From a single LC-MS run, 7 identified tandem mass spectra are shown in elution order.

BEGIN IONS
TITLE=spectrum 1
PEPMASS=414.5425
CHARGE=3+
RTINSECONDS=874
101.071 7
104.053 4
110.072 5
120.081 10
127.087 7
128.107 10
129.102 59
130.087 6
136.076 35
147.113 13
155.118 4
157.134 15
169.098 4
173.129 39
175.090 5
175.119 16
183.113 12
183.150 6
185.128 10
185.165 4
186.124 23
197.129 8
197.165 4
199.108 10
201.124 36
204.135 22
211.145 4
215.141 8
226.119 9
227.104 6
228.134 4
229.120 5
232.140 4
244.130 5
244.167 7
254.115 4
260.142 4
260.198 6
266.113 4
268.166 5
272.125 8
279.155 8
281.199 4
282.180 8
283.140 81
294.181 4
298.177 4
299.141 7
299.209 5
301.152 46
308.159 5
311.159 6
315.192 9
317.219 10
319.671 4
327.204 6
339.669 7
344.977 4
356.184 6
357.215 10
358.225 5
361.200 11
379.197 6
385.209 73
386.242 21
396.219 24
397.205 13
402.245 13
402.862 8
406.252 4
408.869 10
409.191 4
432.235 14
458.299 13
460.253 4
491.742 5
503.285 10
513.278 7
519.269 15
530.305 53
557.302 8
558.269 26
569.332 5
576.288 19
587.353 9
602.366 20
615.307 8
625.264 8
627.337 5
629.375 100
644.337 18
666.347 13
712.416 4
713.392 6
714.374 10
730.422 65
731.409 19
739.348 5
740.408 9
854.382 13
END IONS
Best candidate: KMKDYGSAWR 0.90
Fragment annotation:
175.119	y1
361.200	y2
432.235	y3
519.269	y4
576.288	y5
739.348	y6
854.382	y7
491.742	y8 2+
260.142	b2
558.269	y5-H2O
408.869	precursor-NH3 3+
104.053	immonium M
136.076	immonium Y
Likely also present: VTVQNLR, 2+, precursor 415.25. Ions: b2 201.124, y3 402.245, y4 530.305, y5 629.375, y6 730.422

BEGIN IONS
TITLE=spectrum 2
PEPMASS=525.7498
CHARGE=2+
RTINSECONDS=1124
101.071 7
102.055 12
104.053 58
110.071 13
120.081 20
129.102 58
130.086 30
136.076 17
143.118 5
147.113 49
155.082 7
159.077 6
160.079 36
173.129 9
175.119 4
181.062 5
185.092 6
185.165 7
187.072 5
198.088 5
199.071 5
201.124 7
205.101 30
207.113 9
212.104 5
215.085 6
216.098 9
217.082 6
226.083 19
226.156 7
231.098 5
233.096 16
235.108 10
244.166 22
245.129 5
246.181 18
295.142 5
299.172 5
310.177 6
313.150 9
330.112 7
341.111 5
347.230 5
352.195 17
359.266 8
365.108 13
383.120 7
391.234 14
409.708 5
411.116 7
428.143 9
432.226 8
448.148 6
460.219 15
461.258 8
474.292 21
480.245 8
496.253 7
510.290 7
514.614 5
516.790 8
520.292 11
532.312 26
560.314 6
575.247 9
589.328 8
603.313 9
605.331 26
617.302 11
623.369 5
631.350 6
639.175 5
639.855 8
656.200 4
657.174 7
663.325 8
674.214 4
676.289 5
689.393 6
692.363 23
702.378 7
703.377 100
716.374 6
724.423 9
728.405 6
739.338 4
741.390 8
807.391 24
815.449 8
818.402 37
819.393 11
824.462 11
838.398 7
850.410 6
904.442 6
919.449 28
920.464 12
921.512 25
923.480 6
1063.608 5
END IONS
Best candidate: MTDPSQFPK 0.99
Fragment annotation:
147.113	y1
244.166	y2
391.234	y3
703.377	y6
352.195	y6 2+
818.402	y7
409.708	y7 2+
919.449	y8
233.096	b2
129.102	y1-H2O
130.086	y1-NH3
226.156	y2-H2O
215.085	b2-H2O
330.112	b3-H2O
205.101	a2
295.142	int PSQ-H2O
313.150	int PSQ
460.219	int PSQF
101.071	immonium Q
104.053	immonium M
120.081	immonium F

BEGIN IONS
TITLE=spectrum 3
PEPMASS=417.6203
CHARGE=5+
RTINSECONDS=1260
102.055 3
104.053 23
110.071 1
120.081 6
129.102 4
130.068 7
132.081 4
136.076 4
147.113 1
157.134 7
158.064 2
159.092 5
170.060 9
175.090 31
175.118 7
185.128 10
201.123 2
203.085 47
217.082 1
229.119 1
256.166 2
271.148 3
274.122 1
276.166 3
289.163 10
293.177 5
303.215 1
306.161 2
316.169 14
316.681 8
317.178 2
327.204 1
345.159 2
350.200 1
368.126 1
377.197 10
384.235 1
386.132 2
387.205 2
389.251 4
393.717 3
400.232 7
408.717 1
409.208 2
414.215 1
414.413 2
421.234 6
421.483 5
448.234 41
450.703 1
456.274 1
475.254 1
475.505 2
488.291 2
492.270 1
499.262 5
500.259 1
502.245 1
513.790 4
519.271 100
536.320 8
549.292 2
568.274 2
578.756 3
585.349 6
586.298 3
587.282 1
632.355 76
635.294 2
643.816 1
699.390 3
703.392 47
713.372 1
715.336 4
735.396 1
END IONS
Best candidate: WTDYKNHIDLVNPANKR 0.90
Fragment annotation:
175.118	y1
303.215	y2
488.291	y4
585.349	y5
293.177	y5 2+
699.390	y6
350.200	y6 2+
456.274	y8 2+
513.790	y9 2+
643.816	b10 2+
400.232	y3-NH3
578.756	b9-NH3 2+
635.294	b10-NH3 2+
414.215	precursor-NH3 5+
110.071	immonium H
136.076	immonium Y
159.092	immonium W
414.413	precursor-NH3 5+ M+1
Likely also present: MAIAAAMR, 2+, precursor 417.72. Ions: b2 203.085, y2 306.161, b3 316.169, y3 377.197, b4 387.205, y4 448.234, y5 519.271, y6 632.355, y7 703.392

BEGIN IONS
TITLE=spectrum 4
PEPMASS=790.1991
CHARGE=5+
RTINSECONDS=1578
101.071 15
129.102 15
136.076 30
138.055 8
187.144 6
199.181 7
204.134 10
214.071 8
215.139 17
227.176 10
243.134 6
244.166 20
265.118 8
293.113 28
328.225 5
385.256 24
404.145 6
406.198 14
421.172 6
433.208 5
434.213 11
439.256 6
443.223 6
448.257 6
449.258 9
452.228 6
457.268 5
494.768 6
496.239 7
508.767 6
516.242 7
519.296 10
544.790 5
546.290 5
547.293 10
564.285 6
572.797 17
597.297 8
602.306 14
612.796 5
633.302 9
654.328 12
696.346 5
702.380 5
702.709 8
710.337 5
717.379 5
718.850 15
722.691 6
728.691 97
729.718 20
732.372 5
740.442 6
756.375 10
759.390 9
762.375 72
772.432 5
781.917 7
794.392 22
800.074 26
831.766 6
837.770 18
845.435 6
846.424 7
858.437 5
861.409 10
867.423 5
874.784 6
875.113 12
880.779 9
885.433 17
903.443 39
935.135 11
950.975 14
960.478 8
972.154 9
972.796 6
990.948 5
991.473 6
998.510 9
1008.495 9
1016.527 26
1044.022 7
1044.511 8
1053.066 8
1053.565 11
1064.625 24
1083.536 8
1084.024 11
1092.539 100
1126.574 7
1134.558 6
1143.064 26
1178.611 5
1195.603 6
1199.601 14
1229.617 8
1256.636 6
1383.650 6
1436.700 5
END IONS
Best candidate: EGIKTTESGLQYEILTPADGQKPTADDKVEVHYEGK 0.99
Fragment annotation:
204.134	y2
496.239	y4
633.302	y5
732.372	y6
861.409	y7
960.478	y8
544.790	y9 2+
602.306	y10 2+
794.392	y14 2+
858.437	y15 2+
950.975	y17 2+
1008.495	y18 2+
1044.022	y19 2+
696.346	y19 3+
1092.539	y20 2+
728.691	y20 3+
1143.064	y21 2+
762.375	y21 3+
1199.601	y22 2+
800.074	y22 3+
837.770	y23 3+
880.779	y24 3+
935.135	y25 3+
759.390	b7
846.424	b8
903.443	b9
452.228	b9 2+
1016.527	b10
508.767	b10 2+
572.797	b11 2+
654.328	b12 2+
1436.700	b13
718.850	b13 2+
129.102	y1-H2O
1083.536	y20-H2O 2+
1084.024	y20-NH3 2+
1134.558	y21-NH3 2+
885.433	b9-H2O
443.223	b9-H2O 2+
998.510	b10-H2O
1126.574	b11-H2O
564.285	b11-NH3 2+
710.337	b13-NH3 2+
187.144	int LT-CO
199.181	int IL-CO
215.139	int LT
227.176	int IL
243.134	int EI
265.118	int YE-CO
293.113	int YE
328.225	int ILT
406.198	int YEI
421.172	int QYE
457.268	int EILT
597.297	int PADGQK
101.071	immonium Q
136.076	immonium Y

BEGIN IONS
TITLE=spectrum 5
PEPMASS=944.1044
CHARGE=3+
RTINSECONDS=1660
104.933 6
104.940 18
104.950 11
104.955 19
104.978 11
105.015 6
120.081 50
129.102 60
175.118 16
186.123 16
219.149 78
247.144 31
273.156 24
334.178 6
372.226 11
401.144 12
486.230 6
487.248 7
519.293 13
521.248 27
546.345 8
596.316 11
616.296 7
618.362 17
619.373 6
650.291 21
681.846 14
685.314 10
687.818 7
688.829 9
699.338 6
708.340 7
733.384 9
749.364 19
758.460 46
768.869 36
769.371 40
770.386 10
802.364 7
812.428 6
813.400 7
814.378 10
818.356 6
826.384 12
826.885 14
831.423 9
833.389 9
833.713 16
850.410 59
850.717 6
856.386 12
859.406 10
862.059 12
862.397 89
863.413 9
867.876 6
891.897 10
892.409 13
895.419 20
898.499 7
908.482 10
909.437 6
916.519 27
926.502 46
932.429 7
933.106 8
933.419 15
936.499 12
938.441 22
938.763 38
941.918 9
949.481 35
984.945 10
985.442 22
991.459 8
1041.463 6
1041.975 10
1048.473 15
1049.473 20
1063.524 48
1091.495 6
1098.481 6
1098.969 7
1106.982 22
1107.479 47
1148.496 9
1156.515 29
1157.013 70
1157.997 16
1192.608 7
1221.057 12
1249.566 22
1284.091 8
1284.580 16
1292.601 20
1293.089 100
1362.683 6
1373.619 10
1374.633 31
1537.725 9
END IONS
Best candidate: FVSGKVDEWMDC[+71.0371]GNKNVTVETNMR 0.90
Fragment annotation:
175.118	y1
521.248	y4
650.291	y5
749.364	y6
850.410	y7
949.481	y8
1063.524	y9
596.316	y10 2+
1362.683	y12
681.846	y12 2+
768.869	y13 2+
826.384	y14 2+
891.897	y15 2+
984.945	y16 2+
1049.473	y17 2+
1106.982	y18 2+
1156.515	y19 2+
1292.601	y22 2+
862.059	y22 3+
247.144	b2
334.178	b3
519.293	b5
618.362	b6
733.384	b7
1041.463	b18 2+
833.389	y7-NH3
1098.481	y18-NH3 2+
1284.091	y22-NH3 2+
219.149	a2
938.441	precursor-NH3 3+
273.156	int SGK
372.226	int VSGK
120.081	immonium F
769.371	y13 2+ M+1
826.885	y14 2+ M+1
985.442	y16 2+ M+1
1107.479	y18 2+ M+1
1157.013	y19 2+ M+1

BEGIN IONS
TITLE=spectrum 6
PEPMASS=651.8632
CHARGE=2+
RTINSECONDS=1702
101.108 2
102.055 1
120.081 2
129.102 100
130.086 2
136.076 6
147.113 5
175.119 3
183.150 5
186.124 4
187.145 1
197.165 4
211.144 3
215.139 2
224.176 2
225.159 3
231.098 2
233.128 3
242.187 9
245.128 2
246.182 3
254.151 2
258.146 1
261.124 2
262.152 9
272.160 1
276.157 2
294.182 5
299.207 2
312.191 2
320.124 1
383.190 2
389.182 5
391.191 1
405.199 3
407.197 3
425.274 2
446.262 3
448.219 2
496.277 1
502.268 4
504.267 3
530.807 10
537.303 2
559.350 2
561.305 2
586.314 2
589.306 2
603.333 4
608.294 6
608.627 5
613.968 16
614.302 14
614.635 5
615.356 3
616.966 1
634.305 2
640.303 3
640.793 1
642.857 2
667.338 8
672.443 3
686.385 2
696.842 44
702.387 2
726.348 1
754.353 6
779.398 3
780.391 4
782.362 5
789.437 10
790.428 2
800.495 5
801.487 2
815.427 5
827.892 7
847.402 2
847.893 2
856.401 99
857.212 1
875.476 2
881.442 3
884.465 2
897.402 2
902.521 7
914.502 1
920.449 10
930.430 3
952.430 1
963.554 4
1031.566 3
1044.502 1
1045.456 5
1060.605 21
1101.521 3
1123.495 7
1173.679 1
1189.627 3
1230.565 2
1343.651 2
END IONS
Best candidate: LGTELSVVVEEK 0.90
Fragment annotation:
147.113	y1
276.157	y2
405.199	y3
504.267	y4
603.333	y5
789.437	y7
902.521	y8
1031.566	y9
1189.627	y11
272.160	b3
129.102	y1-H2O
130.086	y1-NH3
258.146	y2-H2O
586.314	y5-NH3
254.151	b3-H2O
383.190	b4-H2O
496.277	b5-H2O
642.857	precursor-H2O 2+
101.108	immonium K
102.055	immonium E
Likely also present: GKPITILEGYTGADKDFK, 3+, precursor 651.69. Ions: b2 186.124, y2 294.182, y4 537.303, y7 780.391, y8 881.442, y9 1044.502, y10 1101.521, y11 1230.565, y12 1343.651

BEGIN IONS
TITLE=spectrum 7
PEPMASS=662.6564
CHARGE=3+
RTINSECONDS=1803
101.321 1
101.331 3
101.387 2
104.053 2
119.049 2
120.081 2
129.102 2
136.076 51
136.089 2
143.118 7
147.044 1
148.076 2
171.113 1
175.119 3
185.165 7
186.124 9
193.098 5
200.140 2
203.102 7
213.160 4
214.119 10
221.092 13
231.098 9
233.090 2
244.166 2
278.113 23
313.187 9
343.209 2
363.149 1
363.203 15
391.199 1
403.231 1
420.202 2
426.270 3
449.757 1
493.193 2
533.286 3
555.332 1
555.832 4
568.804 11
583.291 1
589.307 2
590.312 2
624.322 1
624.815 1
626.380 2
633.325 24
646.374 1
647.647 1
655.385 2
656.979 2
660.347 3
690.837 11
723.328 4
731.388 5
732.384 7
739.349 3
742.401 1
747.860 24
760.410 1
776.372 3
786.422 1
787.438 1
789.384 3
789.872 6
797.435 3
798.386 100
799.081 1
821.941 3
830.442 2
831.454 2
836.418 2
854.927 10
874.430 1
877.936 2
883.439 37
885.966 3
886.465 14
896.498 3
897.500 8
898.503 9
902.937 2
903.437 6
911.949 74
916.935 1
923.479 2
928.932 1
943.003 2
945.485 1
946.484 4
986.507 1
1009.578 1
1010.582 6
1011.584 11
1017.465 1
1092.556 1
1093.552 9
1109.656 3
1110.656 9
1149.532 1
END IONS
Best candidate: YGGITNDEGRYNLLNMR 0.99
Fragment annotation:
175.119	y1
420.202	y3
533.286	y4
646.374	y5
760.410	y6
923.479	y7
568.804	y9 2+
633.325	y10 2+
690.837	y11 2+
747.860	y12 2+
798.386	y13 2+
854.927	y14 2+
883.439	y15 2+
911.949	y16 2+
221.092	b2
278.113	b3
391.199	b4
624.322	y10-H2O 2+
624.815	y10-NH3 2+
739.349	y12-NH3 2+
789.384	y13-H2O 2+
789.872	y13-NH3 2+
874.430	y15-H2O 2+
902.937	y16-H2O 2+
903.437	y16-NH3 2+
193.098	a2
363.203	a4
656.979	precursor-NH3 3+
143.118	int GI-CO
171.113	int GI
104.053	immonium M
136.076	immonium Y
Likely also present: TEFDVAAWQQK, 2+, precursor 661.82. Ions: b2 231.098, y3 403.231, b4 493.193, y4 589.307, y5 660.347, y6 731.388, y8 945.485, y9 1092.556

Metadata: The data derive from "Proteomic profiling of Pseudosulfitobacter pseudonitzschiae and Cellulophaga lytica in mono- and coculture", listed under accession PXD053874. The study covers Cellulophaga lytica and Pseudosulfitobacter pseudonitzschiae. Conditions of this sample: material: cells from agar colonies; medium: RMAR agar (1.2% agar). The digesting enzyme was trypsin. Acquisition details: instrument Orbitrap Exploris 480, fragmentation HCD.